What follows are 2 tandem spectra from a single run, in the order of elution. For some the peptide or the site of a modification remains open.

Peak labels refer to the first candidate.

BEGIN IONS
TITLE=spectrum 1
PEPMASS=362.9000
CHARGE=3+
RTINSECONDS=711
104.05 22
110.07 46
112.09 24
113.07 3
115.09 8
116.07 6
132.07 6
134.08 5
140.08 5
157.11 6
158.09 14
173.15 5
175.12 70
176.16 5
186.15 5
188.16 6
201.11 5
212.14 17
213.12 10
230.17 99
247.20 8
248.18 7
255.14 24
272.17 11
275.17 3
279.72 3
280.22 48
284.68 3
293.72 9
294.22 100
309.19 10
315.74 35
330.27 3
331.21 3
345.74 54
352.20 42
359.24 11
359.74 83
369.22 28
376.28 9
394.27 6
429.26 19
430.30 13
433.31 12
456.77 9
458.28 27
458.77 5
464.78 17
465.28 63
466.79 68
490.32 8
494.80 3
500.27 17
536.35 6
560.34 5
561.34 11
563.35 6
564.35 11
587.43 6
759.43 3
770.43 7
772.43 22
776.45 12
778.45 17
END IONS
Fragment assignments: no ion series assigned
Peptide call: no peptide assigned

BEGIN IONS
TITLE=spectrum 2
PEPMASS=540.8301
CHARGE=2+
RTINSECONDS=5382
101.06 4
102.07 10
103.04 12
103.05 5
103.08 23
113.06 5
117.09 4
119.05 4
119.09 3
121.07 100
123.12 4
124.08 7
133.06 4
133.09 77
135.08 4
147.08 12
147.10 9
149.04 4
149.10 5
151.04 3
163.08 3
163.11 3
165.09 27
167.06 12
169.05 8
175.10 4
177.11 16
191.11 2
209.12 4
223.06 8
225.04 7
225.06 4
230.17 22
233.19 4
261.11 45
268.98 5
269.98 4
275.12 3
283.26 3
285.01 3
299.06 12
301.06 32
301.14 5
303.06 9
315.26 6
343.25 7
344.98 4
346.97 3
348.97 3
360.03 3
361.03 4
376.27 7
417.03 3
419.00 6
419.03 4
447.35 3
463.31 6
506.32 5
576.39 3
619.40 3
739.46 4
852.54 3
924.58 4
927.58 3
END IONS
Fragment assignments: no ion series assigned
Peptide call: no confident match

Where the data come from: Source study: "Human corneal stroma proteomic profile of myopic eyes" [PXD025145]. Derived from Homo sapiens. Recorded for this sample: run type: fraction series; material: corneal stroma tissue (surgical lenticule); clinical group: myopia; tmt channels: low myopia (3 pools) and high myopia (3 pools); fraction: fraction 14. Protein digestion was performed with trypsin. Spectra were acquired by HCD fragmentation; the instrument was Q Exactive.